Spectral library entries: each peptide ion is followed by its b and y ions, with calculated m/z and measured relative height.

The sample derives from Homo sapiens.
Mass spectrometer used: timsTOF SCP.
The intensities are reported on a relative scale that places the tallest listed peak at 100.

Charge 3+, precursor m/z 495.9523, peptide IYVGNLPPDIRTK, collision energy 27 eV
277.155	30	b2
365.216	39	y6²⁺
376.223	29	b3
413.743	100	y7²⁺
433.245	16	b4
470.285	36	y8²⁺
517.346	34	y4
547.287	26	b5
555.817	28	y10²⁺
605.351	36	y11²⁺
632.373	27	y5
660.372	31	b6
686.883	21	y12²⁺
729.425	40	y6
757.424	3	b7
826.478	41	y7
939.562	21	y8
1110.627	9	y10

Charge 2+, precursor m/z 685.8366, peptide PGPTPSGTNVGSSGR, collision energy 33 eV
232.140	57	y2
319.172	48	y3
353.182	84	b4
450.235	71	b5
463.226	71	y5
537.267	42	b6
562.294	43	y6
594.288	58	b7
676.337	32	y7
777.385	41	y8
809.379	26	b9
834.406	39	y9
908.447	67	b10
921.438	71	y10
1018.491	100	y11
1119.539	53	y12
1139.533	28	b13
1216.592	32	y13
1273.613	51	y14

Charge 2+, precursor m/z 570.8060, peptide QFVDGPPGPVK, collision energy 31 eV
497.308	100	y5
594.361	43	y6
651.382	91	y7
766.409	34	y8
865.478	30	y9
1012.546	17	y10

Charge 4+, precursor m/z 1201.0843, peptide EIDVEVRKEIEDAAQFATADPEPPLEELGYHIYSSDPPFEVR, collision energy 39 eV
457.229	55	b4
744.404	69	y6
799.407	41	b14²⁺
859.431	45	y7
954.960	81	y16²⁺
969.536	27	b8
1116.045	50	b20²⁺
1343.637	100	y23²⁺

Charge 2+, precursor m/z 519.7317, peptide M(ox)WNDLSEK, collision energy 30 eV
276.155	63	y2
334.122	46	b2
363.187	100	y3
448.165	34	b3
476.271	42	y4
563.192	26	b4
591.298	95	y5
676.276	5	b5
705.341	71	y6
891.421	53	y7

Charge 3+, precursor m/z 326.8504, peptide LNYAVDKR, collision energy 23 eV
294.677	80	y5²⁺
303.214	100	y2
418.241	67	y3
433.230	37	y7²⁺
517.309	58	y4
561.303	34	b5
588.346	71	y5
751.410	32	y6

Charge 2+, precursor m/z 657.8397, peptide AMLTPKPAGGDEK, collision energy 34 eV
276.155	100	y2
316.169	58	b3
417.217	66	b4
505.225	45	y5
673.315	70	y7
801.410	72	y8
810.454	63	b8
898.463	67	y9
999.511	29	y10
1039.524	36	b11
1112.595	38	y11
1168.567	37	b12

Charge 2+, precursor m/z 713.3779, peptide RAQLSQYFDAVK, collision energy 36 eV
317.218	34	y3
356.204	48	b3
432.245	34	y4
469.288	74	b4
556.320	60	b5
579.314	55	y5
684.379	38	b6
742.377	51	y6
847.442	100	b7
994.510	49	b8
1070.552	16	y9
1109.537	40	b9
1180.575	57	b10
1279.643	35	b11

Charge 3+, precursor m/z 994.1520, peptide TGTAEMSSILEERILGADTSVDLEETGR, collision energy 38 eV
260.124	29	b3
331.161	38	b4
333.188	36	y3
460.204	37	b5
462.231	44	y4
591.244	30	b6
591.273	18	y5
678.276	26	b7
703.335	62	b13²⁺
704.357	40	y6
731.855	24	y14²⁺
759.877	39	b14²⁺
816.419	57	b15²⁺
819.384	32	y7
844.930	47	b16²⁺
878.392	44	b9
880.448	44	b17²⁺
918.453	46	y8
930.969	44	y17²⁺
988.486	53	b19²⁺
995.490	100	y18²⁺
1005.485	29	y9
1032.002	47	b20²⁺
1052.032	33	y19²⁺
1106.532	31	y10
1120.519	30	b11
1195.591	35	b23²⁺
1195.606	68	y22²⁺
1221.559	40	y11
1325.647	31	y24²⁺
1361.166	15	y25²⁺

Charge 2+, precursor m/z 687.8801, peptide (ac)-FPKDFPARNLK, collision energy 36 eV
287.139	62	b2
374.240	73	y3
530.341	100	y4
601.378	43	y5
774.382	40	b6
845.419	43	b7
1001.520	37	b8
1088.621	33	y9
1115.563	54	b9
1228.647	29	b10

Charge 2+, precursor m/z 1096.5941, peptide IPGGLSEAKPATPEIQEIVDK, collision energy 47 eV
361.208	16	y3
654.346	39	b7
853.478	52	b9
1070.573	100	y9
1339.710	51	y12

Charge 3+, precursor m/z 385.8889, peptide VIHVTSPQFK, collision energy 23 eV
260.150	59	y4²⁺
294.181	75	y2
350.219	61	b3
422.240	25	y3
449.287	52	b4
472.253	77	y8²⁺
505.277	27	b9²⁺
519.293	59	y4
528.795	54	y9²⁺
606.325	66	y5
707.372	50	y6
806.441	100	y7
1009.547	51	b9

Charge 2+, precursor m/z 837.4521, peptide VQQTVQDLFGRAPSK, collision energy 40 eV
331.198	58	y3
356.193	41	b3
402.235	66	y4
457.241	38	b4
556.309	32	b5
558.336	66	y5
615.357	100	y6
684.367	72	b6
762.426	82	y7
799.394	29	b7
875.510	73	y8
912.479	50	b8
990.537	31	y9
1059.547	30	b9
1116.568	39	b10
1118.595	39	y10
1217.664	27	y11
1272.670	14	b11
1318.711	40	y12
1343.707	21	b12
1446.770	21	y13

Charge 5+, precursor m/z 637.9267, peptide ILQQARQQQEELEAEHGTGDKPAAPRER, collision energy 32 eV
355.234	25	b3
462.772	100	y8²⁺
554.330	15	b5
557.315	37	y4
599.320	12	y11²⁺
612.328	55	b10²⁺
627.831	55	y12²⁺
628.353	40	y5
696.361	25	y13²⁺
760.882	35	y14²⁺
796.400	14	y15²⁺
796.442	27	y7
860.922	21	y16²⁺
917.464	21	y17²⁺
924.537	14	y8
966.482	25	b16²⁺
1046.506	26	y19²⁺